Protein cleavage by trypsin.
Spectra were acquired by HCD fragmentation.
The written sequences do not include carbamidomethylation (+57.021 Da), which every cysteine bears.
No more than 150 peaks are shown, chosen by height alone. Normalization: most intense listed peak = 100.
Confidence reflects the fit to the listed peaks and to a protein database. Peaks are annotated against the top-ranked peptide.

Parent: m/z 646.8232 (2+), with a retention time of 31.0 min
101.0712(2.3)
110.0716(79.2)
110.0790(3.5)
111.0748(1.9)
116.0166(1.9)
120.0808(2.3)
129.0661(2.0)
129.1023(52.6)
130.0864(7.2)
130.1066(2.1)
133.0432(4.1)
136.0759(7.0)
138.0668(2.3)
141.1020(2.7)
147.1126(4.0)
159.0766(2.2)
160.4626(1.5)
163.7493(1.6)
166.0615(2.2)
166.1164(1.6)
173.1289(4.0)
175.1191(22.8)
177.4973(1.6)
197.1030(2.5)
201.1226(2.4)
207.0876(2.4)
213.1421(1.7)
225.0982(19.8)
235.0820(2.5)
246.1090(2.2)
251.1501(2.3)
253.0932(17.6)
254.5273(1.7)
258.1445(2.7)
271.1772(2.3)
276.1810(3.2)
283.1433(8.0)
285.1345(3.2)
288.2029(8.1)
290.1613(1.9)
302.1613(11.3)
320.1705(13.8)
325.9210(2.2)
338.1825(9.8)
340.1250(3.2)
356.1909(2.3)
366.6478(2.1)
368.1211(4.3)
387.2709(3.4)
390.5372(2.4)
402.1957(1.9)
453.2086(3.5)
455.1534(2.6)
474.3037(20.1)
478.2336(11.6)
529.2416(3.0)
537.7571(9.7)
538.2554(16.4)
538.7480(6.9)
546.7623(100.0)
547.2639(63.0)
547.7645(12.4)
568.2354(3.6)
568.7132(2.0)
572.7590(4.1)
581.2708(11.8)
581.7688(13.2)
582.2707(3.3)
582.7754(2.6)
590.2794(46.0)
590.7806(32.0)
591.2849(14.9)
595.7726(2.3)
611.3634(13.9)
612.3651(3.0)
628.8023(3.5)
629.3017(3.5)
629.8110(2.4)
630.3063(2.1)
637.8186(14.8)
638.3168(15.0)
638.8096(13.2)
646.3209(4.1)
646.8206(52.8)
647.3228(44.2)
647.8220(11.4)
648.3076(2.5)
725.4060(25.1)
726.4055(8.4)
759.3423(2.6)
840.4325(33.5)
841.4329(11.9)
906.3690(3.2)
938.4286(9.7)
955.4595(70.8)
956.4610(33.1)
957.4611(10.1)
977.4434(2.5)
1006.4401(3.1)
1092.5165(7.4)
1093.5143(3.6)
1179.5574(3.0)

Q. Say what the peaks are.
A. [(175.12, "y1"), (288.20, "y2"), (387.27, "y3"), (474.30, "y4"), (611.36, "y5"), (725.41, "y6"), (840.43, "y7"), (955.46, "y8"), (478.23, "y8^2+"), (1092.52, "y9"), (546.76, "y9^2+"), (1179.56, "y10"), (590.28, "y10^2+"), (201.12, "b2"), (338.18, "b3"), (453.21, "b4"), (568.24, "b5"), (906.37, "b8"), (271.18, "y2-17"), (938.43, "y8-17"), (537.76, "y9-18^2+"), (581.27, "y10-18^2+"), (581.77, "y10-17^2+"), (320.17, "b3-18"), (173.13, "a2"), (637.82, "prec-18^2+"), (646.82, "prec^2+"), (197.10, "internal-SH-28"), (207.09, "internal-SH-18"), (225.10, "internal-SH"), (253.09, "internal-HD"), (340.13, "internal-SHD"), (368.12, "internal-HDD"), (455.15, "internal-SHDD"), (110.07, "H immonium"), (111.07, "H immonium iso1"), (547.26, "y9^2+ iso1"), (547.76, "y9^2+ iso2"), (582.27, "y10-17^2+ iso1"), (582.78, "y10-17^2+ iso2"), (590.78, "y10^2+ iso1"), (591.28, "y10^2+ iso2"), (612.37, "y5 iso1"), (638.32, "prec-18^2+ iso1"), (647.32, "prec^2+ iso1"), (647.82, "prec^2+ iso2"), (726.41, "y6 iso1"), (841.43, "y7 iso1"), (956.46, "y8 iso1"), (957.46, "y8 iso2"), (1093.51, "y9 iso1")]

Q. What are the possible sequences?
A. LSHDDNHSVLR
Match probability: 0.99

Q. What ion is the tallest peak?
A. Assignment for m/z 546.7623: y9^2+, i.e. the last 9 residues (HDDNHSVLR), charge 2+.

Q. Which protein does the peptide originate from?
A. Coiled-coil domain-containing protein 63 (CCDC63, Q8NA47), residues 370 to 380.

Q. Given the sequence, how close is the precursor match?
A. theoretical_mz=646.8207; error=+3.8 ppm.